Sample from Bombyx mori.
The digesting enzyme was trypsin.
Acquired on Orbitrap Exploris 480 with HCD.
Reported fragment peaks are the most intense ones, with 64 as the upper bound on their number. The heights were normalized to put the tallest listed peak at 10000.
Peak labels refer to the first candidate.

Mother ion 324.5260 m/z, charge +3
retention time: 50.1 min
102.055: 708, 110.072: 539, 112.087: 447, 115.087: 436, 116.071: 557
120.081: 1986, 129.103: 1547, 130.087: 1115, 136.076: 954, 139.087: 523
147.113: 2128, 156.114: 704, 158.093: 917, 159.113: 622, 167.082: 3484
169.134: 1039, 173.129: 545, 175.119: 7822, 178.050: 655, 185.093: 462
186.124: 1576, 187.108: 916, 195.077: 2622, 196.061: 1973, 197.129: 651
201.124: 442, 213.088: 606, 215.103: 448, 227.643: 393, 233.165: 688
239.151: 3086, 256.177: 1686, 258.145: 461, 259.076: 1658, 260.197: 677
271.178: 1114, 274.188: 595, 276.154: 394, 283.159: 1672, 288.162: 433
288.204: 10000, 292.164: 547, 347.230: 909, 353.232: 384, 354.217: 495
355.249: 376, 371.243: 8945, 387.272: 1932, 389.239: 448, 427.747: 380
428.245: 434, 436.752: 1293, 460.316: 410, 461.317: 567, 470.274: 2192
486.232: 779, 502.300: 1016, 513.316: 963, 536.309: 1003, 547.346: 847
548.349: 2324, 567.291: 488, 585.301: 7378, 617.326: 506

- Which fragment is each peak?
  175.119: y1, 288.204: y2, 387.272: y3, 502.300: y4, 617.326: y5, 436.752: y7 2+, 256.177: b2, 355.249: b3, 470.274: b4, 585.301: b5, 158.093: y1-NH3, 271.178: y2-NH3, 427.747: y7-H2O 2+, 239.151: b2-NH3, 120.081: b2-NH3 2+, 567.291: b5-H2O, 187.108: internal VD-CO, 215.103: internal VD, 486.232: internal RVDD, 112.087: imm(R-NH3)

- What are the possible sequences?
  VRVDDVLR
Estimated probability: 0.99

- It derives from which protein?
  Karst (A0A8R2M7B4), residues 2763 to 2770 (other genes whose proteins hold it: 2).

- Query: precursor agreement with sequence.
  Compared with the calculated m/z (324.5259), the error amounts to +0.2 ppm.

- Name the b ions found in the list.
  b2, b3, b4 and b5.